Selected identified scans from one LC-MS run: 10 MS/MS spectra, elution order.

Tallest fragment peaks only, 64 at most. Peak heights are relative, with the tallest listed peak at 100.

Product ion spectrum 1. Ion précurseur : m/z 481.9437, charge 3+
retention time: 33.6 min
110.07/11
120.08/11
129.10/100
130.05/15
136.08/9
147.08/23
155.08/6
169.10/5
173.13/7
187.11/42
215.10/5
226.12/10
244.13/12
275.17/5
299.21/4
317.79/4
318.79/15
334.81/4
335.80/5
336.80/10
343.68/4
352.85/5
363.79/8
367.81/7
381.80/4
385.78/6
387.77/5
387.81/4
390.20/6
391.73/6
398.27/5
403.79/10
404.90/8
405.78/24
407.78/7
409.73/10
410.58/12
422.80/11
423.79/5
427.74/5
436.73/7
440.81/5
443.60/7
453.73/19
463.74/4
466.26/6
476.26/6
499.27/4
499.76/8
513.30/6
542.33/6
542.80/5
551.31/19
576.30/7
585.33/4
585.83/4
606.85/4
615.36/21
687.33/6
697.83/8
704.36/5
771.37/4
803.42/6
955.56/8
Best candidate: DVKGIKVQSVDKQ - firm, 99%
Monoisotopic mass: 1442.8093 Da
Species: Homo sapiens
Fragment matches: 187.11 is a2 | 147.08 is y1 | 615.36 is y11²⁺ | 551.31 is y10²⁺ | 130.05 is y1-NH3 | 410.58 is y11³⁺ | 955.56 is b9 | 576.30 is y5 | 443.60 is y12³⁺ | 466.26 is y8²⁺ | 476.26 is p-NH3³⁺ | 513.30 is b5 | 390.20 is y3 | 687.33 is y6-NH3 | 803.42 is y7 | 275.17 is y2 | 215.10 is b2 | 542.80 is y10-NH3²⁺ | 704.36 is y6 | 398.27 is internal VKGI | 585.83 is b11²⁺+i | 585.33 is b11²⁺ | 606.85 is y11-NH3²⁺ | 299.21 is internal KGI | 343.68 is y6-H2O²⁺

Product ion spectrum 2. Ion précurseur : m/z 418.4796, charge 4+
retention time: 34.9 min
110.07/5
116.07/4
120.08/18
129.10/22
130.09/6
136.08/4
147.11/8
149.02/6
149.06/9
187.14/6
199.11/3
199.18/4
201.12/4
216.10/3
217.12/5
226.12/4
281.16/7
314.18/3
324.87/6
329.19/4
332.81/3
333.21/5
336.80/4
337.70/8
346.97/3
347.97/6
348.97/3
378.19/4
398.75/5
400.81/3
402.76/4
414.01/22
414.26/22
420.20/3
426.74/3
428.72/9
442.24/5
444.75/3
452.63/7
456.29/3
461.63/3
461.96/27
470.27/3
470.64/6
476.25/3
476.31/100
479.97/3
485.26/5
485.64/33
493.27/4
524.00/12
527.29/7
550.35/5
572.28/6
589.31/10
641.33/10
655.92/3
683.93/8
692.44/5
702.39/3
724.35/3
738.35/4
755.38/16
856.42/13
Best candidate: ANKQFLLTNNGHSVK - firm, 99%
Monoisotopic mass: 1669.8900 Da
Species: Homo sapiens
Fragment matches: 129.10 is y1-H2O | 120.08 is Imm-F | 755.38 is y7 | 856.42 is y8 | 589.31 is b5 | 641.33 is y6 | 428.72 is y8²⁺ | 147.11 is y1 | 527.29 is y5 | 130.09 is y1-NH3 | 572.28 is b5-NH3 | 333.21 is y3 | 442.24 is b4 | 485.26 is y9²⁺ | 110.07 is Imm-H | 378.19 is y7²⁺ | 738.35 is y7-NH3 | 420.20 is y8-NH3²⁺ | 476.25 is y9-H2O²⁺ | 470.27 is y4 | 314.18 is b3 | 702.39 is b6

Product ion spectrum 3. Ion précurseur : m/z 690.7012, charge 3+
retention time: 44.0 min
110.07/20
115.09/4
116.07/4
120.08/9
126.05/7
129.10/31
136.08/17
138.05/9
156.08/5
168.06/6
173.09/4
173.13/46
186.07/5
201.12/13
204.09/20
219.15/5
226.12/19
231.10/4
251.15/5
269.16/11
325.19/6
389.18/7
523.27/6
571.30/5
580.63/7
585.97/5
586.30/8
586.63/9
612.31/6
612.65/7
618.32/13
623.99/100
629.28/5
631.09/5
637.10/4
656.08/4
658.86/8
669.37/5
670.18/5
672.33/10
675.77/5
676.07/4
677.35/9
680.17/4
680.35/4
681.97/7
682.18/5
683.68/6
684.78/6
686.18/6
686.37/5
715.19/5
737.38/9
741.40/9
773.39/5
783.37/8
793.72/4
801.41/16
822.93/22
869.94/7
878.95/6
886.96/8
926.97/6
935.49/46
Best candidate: TVPQYKYAAGVRNPQQHL - good, 90%
Monoisotopic mass: 2069.0807 Da
Species: Homo sapiens
Fragment matches: 623.99 is y16³⁺ | 173.13 is a2 | 935.49 is y16²⁺ | 822.93 is y14²⁺ | 110.07 is Imm-H | 136.08 is Imm-Y | 201.12 is b2 | 269.16 is y2 | 677.35 is y12²⁺ | 741.40 is y13²⁺ | 886.96 is y15²⁺ | 658.86 is b12-H2O²⁺ | 389.18 is internal PQY | 926.97 is y16-NH3²⁺ | 325.19 is internal VPQ | 251.15 is y2-H2O

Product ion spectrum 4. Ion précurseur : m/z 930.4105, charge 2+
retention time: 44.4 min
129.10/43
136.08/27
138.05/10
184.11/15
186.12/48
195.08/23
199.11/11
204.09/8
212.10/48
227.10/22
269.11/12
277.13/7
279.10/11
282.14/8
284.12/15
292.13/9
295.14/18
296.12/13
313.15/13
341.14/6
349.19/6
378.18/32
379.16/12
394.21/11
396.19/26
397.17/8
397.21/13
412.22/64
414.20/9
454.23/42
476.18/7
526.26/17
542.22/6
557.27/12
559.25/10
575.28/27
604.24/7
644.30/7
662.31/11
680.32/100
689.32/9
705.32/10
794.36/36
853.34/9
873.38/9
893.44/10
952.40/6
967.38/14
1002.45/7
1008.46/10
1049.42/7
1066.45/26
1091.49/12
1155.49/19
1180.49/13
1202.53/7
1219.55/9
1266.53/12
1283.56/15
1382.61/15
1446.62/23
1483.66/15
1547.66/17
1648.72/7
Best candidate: NPTTYQM(ox)DVNPEGKYS - firm, 99%
Monoisotopic mass: 1858.8043 Da
Species: Homo sapiens
Fragment matches: 680.32 is y6 | 412.22 is internal PEGK | 212.10 is b2 | 186.12 is internal GK | 454.23 is y4 | 794.36 is y7 | 136.08 is Imm-Y | 575.28 is internal PEGKY | 396.19 is b4-H2O | 1066.45 is b9 | 1446.62 is y12 | 195.08 is b2-NH3 | 227.10 is internal PE | 1155.49 is y10 | 295.14 is b3-H2O | 1547.66 is y13 | 284.12 is internal PEG | 1483.66 is y13-CH4SO | 1283.56 is y11 | 184.11 is a2 | 1382.61 is y12-CH4SO | 967.38 is b8 | 1180.49 is b10 | 313.15 is b3 | 397.21 is y3 | 296.12 is b3-NH3 | 269.11 is y2 | 1266.53 is y11-NH3 | 1091.49 is y10-CH4SO | 662.31 is y6-H2O | 199.11 is internal PT | 893.44 is y8 | 1008.46 is y9 | 705.32 is b6 | 559.25 is b5-H2O | 873.38 is y15²⁺ | 414.20 is b4 | 292.13 is internal YQ | 1219.55 is y11-CH4SO | 397.17 is b4-NH3 | 476.18 is internal M(ox)DVN | 1002.45 is b9-CH4SO | 1648.72 is y14 | 1049.42 is b9-NH3 | 341.14 is internal NPE | 349.19 is internal GKY

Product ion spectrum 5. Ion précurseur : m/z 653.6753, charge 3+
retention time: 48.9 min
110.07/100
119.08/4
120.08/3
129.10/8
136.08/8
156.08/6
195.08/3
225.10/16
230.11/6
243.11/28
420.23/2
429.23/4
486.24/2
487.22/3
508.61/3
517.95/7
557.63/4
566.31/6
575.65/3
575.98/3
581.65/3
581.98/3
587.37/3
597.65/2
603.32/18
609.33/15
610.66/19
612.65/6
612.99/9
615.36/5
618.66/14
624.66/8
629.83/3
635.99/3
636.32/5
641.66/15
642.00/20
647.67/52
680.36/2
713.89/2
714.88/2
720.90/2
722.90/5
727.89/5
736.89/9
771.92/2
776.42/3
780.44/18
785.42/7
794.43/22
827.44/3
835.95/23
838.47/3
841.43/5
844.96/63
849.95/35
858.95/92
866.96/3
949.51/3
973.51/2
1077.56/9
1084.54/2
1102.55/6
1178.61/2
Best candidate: EPAERYIKDRTLPFHS - good, 90%
Monoisotopic mass: 1958.0010 Da
Species: Homo sapiens
Fragment matches: 110.07 is Imm-H | 858.95 is b14²⁺ | 647.67 is p-H2O³⁺ | 849.95 is b14-H2O²⁺ | 243.11 is y2 | 610.66 is y15³⁺ | 225.10 is y2-H2O | 736.89 is b12²⁺ | 136.08 is Imm-Y | 785.42 is b13²⁺ | 1102.55 is b9 | 727.89 is b12-H2O²⁺ | 429.23 is y7²⁺ | 866.96 is y14²⁺ | 776.42 is b13-H2O²⁺ | 120.08 is Imm-F | 487.22 is y4 | 629.83 is b10²⁺ | 1084.54 is b9-H2O | 680.36 is b11²⁺ | 420.23 is y7-H2O²⁺

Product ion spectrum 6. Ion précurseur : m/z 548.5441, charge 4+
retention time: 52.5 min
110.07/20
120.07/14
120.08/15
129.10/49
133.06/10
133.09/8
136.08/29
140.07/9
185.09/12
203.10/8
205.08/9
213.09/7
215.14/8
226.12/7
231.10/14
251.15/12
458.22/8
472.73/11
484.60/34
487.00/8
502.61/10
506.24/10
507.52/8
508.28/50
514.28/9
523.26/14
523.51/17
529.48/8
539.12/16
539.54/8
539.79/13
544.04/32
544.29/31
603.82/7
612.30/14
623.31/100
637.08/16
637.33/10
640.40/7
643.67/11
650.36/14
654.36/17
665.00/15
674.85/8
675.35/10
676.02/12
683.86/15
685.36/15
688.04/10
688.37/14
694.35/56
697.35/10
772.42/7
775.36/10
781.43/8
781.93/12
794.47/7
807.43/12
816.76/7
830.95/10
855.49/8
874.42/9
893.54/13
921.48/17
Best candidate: ETGDKVYVHLKNLASRPYT - firm, 99%
Monoisotopic mass: 2190.1433 Da
Species: Homo sapiens
Fragment matches: 623.31 is y5 | 694.35 is y6 | 544.04 is p-H2O⁴⁺ | 544.29 is p-NH3⁴⁺ | 136.08 is Imm-Y | 110.07 is Imm-H | 921.48 is y8 | 654.36 is y17³⁺ | 683.86 is b12-H2O²⁺ | 650.36 is y11²⁺ | 612.30 is b6-H2O | 120.07 is y1 | 688.37 is y18³⁺+i | 231.10 is b2 | 781.93 is y13²⁺+i | 251.15 is internal HL | 807.43 is y7 | 775.36 is b7-H2O | 506.24 is b9-H2O²⁺ | 688.04 is y18³⁺ | 830.95 is y14²⁺ | 874.42 is b8-H2O | 203.10 is a2 | 781.43 is y13²⁺ | 772.42 is y13-H2O²⁺ | 213.09 is b2-H2O

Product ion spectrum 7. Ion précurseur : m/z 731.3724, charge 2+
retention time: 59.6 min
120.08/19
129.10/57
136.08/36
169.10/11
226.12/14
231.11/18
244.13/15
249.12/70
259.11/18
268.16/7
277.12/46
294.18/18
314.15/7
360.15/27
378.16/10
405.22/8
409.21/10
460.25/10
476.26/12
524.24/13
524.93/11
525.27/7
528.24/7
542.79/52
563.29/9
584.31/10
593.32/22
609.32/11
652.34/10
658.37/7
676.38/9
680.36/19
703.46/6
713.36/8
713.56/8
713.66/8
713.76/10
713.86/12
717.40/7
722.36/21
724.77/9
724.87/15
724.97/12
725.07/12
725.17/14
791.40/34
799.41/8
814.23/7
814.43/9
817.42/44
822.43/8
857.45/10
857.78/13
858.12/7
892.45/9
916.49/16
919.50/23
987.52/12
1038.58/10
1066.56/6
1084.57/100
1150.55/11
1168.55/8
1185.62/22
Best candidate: EFTPAVHASLDKF - firm, 99%
Monoisotopic mass: 1460.7300 Da
Species: Homo sapiens
Fragment matches: 1084.57 is y10 | 249.12 is a2 | 542.79 is y10²⁺ | 277.12 is b2 | 817.42 is y7 | 360.15 is b3-H2O | 1185.62 is y11 | 593.32 is y11²⁺ | 722.36 is p-H2O²⁺ | 680.36 is y6 | 120.08 is Imm-F | 294.18 is y2 | 259.11 is b2-H2O | 916.49 is y8 | 244.13 is internal DK | 987.52 is y9 | 476.26 is internal PAVHA | 1150.55 is b11-H2O | 609.32 is y5 | 169.10 is internal PA | 378.16 is b3 | 584.31 is y11-H2O²⁺ | 409.21 is y3 | 563.29 is internal PAVHAS | 1168.55 is b11 | 405.22 is internal PAVH | 799.41 is y7-H2O | 268.16 is internal PAV | 528.24 is b5-H2O | 1066.56 is y10-H2O

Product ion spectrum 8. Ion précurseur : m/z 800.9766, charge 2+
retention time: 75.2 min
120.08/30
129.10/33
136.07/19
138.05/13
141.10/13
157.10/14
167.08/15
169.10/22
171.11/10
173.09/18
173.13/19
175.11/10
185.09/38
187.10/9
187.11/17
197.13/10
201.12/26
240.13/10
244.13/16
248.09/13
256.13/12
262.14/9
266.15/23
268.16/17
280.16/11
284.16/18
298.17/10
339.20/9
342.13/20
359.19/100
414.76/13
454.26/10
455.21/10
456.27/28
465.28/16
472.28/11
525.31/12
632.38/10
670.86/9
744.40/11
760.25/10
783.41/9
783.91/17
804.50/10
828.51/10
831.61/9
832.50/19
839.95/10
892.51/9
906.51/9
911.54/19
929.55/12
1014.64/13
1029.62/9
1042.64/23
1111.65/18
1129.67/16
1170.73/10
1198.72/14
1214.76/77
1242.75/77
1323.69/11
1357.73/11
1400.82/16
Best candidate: VTPARPPIPVTIPSVG - firm, 99%
Monoisotopic mass: 1599.9348 Da
Species: Homo sapiens
Fragment matches: 359.19 is y4 | 1242.75 is b12 | 1214.76 is a12 | 456.27 is b9-H2O²⁺ | 201.12 is b2 | 266.15 is internal PSV-H2O | 832.50 is b8 | 911.54 is b9-H2O | 173.13 is a2 | 1111.65 is b11-H2O | 284.16 is internal PSV | 1129.67 is b11 | 244.13 is y3-H2O | 465.28 is b9²⁺ | 1400.82 is y14 | 157.10 is y2-H2O | 525.31 is b5 | 929.55 is b9 | 280.16 is b3-H2O | 472.28 is y5 | 804.50 is a8 | 632.38 is internal PARPPI | 175.11 is y2 | 454.26 is y5-H2O | 298.17 is b3 | 262.14 is y3

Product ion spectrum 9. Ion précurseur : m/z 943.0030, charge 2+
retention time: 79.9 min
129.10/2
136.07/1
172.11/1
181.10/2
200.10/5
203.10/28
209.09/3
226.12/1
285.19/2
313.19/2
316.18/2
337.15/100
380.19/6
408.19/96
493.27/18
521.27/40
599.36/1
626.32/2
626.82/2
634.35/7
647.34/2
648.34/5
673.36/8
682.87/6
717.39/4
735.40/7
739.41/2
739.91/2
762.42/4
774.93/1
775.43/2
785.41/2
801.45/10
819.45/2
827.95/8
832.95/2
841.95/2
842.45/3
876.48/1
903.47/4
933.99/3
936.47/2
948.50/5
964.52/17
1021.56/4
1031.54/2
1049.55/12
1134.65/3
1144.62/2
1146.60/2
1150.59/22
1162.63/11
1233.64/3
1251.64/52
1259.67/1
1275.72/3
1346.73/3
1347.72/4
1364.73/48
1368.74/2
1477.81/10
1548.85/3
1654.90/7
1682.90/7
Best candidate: (pyro)-QPQAIITWYKRGGSLPS - firm, 99%
Monoisotopic mass: 1883.9894 Da
Species: Homo sapiens
Fragment matches: 337.15 is b3 | 408.19 is b4 | 1251.64 is y11 | 1364.73 is y12 | 521.27 is b5 | 203.10 is y2 | 1150.59 is y10 | 493.27 is a5 | 964.52 is y9 | 801.45 is y8 | 1477.81 is y13 | 673.36 is y7 | 634.35 is b6 | 1682.90 is b15 | 735.40 is b7 | 1654.90 is a15 | 682.87 is y12²⁺ | 380.19 is a4 | 200.10 is internal QA | 1347.72 is y12-H2O+i | 903.47 is b8-H2O | 717.39 is b7-H2O | 842.45 is b15²⁺+i | 933.99 is p-H2O²⁺ | 209.09 is b2 | 1233.64 is y11-H2O | 1346.73 is y12-H2O | 1548.85 is y14 | 313.19 is internal QAI | 841.95 is b15²⁺ | 785.41 is b14²⁺ | 316.18 is y3 | 181.10 is a2 | 739.91 is y13²⁺+i | 1368.74 is b11 | 775.43 is y14²⁺+i | 739.41 is y13²⁺ | 832.95 is b15-H2O²⁺ | 626.32 is y11²⁺ | 226.12 is internal PQ | 774.93 is y14²⁺ | 136.07 is Imm-Y | 172.11 is internal QA-CO

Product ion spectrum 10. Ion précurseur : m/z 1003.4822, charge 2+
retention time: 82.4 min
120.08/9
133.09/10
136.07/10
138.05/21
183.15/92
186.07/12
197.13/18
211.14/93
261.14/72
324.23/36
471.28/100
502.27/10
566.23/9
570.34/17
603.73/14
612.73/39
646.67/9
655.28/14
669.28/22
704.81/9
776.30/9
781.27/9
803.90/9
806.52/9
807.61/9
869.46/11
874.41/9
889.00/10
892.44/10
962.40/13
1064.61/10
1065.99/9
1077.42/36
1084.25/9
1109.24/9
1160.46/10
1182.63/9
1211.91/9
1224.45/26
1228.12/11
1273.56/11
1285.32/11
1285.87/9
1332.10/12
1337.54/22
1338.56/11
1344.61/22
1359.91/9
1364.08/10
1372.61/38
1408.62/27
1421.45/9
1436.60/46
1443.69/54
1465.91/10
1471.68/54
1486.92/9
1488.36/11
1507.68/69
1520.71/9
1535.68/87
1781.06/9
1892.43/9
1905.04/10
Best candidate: SGGYYRYDDM(ox)LVVPIIE - good, 90%
Monoisotopic mass: 2004.9503 Da
Species: Homo sapiens
Fragment matches: 471.28 is y4 | 1535.68 is b13 | 261.14 is y2 | 1507.68 is a13 | 1471.68 is b13-CH4SO | 1436.60 is b12 | 612.73 is b10²⁺ | 1372.61 is b12-CH4SO | 324.23 is internal PII | 1077.42 is b9 | 1408.62 is a12 | 1224.45 is b10 | 1337.54 is b11 | 669.28 is b11²⁺ | 570.34 is y5 | 603.73 is b10-H2O²⁺ | 962.40 is b8 | 1160.46 is b10-CH4SO | 136.07 is Imm-Y

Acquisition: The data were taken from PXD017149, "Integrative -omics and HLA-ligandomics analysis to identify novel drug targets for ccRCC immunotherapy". Species: Homo sapiens. HLA ligandomics of clear cell renal cell carcinoma tumors, paired non-tumor kidney tissue and benign tissues was used to find tumor-exclusive HLA-presented peptides. These were intersected with ccRCC-enriched pathway genes from transcriptomics to propose immunotherapy targets. Conditions of this sample: material: tumor tissue; clinical group: clear cell renal cell carcinoma; extract: HLA class II peptides (Tü39 and L243 immunoprecipitation). The peptides were not produced by a protease digestion step. Fragment spectra were generated by HCD and measured on LTQ Orbitrap.